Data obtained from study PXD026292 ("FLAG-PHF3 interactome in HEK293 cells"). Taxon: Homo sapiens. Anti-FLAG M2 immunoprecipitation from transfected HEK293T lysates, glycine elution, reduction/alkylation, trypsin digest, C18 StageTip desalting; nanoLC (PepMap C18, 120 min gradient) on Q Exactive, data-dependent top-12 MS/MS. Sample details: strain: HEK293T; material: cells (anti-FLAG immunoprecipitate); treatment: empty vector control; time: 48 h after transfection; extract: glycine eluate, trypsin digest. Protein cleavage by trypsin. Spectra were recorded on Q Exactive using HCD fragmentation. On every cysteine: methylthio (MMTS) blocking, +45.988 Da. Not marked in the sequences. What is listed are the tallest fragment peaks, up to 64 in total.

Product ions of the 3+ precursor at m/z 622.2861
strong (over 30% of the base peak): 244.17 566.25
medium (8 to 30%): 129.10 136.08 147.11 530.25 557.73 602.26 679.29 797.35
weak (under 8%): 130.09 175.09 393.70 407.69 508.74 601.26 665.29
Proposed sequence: RNREEEW[+15.9949]DPEYTPK
Assignment confidence: toss-up, 40%
Peak labels:
129.10: y1-H2O
130.09: y1-NH3
136.08: immonium Y
147.11: y1
244.17: y2
407.69: b6²⁺
508.74: b7²⁺
557.73: b8-NH3²⁺
566.25: b8²⁺
679.29: b10²⁺
797.35: b6-NH3